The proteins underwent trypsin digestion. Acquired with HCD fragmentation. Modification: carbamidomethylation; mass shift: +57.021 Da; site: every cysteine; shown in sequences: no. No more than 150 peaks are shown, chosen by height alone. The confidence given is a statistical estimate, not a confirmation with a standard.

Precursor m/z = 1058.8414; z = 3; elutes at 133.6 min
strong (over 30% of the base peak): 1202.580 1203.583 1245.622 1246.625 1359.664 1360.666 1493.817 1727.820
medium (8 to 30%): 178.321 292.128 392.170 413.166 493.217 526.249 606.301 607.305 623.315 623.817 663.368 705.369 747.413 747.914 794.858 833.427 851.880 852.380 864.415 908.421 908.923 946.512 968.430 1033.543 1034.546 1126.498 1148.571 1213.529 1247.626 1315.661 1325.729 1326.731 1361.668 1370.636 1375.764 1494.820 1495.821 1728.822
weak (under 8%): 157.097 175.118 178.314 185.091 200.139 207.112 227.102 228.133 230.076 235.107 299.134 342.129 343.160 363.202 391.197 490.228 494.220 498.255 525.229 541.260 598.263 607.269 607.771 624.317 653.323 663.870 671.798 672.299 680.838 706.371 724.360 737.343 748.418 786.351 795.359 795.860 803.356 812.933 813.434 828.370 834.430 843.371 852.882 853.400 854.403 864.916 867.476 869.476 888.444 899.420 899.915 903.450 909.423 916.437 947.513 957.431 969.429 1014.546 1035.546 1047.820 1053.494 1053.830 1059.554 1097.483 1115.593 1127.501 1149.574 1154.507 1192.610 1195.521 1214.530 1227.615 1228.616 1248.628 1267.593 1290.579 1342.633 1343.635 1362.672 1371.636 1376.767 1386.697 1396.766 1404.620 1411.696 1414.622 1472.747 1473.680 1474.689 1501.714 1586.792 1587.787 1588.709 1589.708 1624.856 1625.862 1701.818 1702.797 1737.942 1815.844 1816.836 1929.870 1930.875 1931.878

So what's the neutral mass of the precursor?
Take the m/z, subtract 1.00728, multiply what remains by 3, and you get 3173.502 Da.

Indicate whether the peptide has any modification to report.
No reportable modification.

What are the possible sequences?
- SPNPEKAEDSASFLDNINPDSLQVLTGCR - 99%

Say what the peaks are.
157.097	a2
175.118	y1
185.091	b2
200.139	int(KA)
207.112	int(SF-CO)
227.102	int(PE)
228.133	int(NI)
230.076	int(DN)
235.107	int(SF)
299.134	b3
343.160	int(LDN)
392.170	y3
490.228	int(FLDN)
493.217	y4
494.220	y4 iso1
525.229	b5
541.260	int(PDSLQ)
598.263	b12-H2O 2+
606.301	y5
607.269	b12 2+
607.305	y5 iso1
607.771	b12 2+ iso1
623.315	y11 2+
623.817	y11 2+ iso1
624.317	y11 2+ iso2
653.323	b6
671.798	b13-H2O 2+
672.299	b13-H2O 2+ iso1
705.369	y6
706.371	y6 iso1
724.360	b7
737.343	b14 2+
786.351	b15-NH3 2+
794.858	b15 2+
795.359	b15 2+ iso1
795.860	b15 2+ iso2
833.427	y7
834.430	y7 iso1
843.371	b16-NH3 2+
851.880	b16 2+
852.380	b16 2+ iso1
852.882	b16 2+ iso2
853.400	b8
854.403	b8 iso1
899.420	b17-H2O 2+
899.915	b17-H2O 2+ iso1
908.421	b17 2+
908.923	b17 2+ iso1
909.423	b17 2+ iso2
946.512	y8
947.513	y8 iso1
968.430	b9
969.429	b9 iso1
1033.543	y9
1034.546	y9 iso1
1035.546	y9 iso2
1126.498	b11
1127.501	b11 iso1
1148.571	y10
1149.574	y10 iso1
1195.521	b12-H2O
1213.529	b12
1214.530	b12 iso1
1227.615	y11-H2O
1228.616	y11-H2O iso1
1245.622	y11
1246.625	y11 iso1
1247.626	y11 iso2
1248.628	y11 iso3
1342.633	y12-NH3
1343.635	y12-NH3 iso1
1359.664	y12
1360.666	y12 iso1
1361.668	y12 iso2
1362.672	y12 iso3
1472.747	y13
1473.680	b14
1474.689	b14 iso1
1586.792	y14
1587.787	y14 iso1
1588.709	b15
1589.708	b15 iso1
1701.818	y15
1815.844	b17
1816.836	b17 iso1
1929.870	b18
1930.875	b18 iso1
1931.878	b18 iso2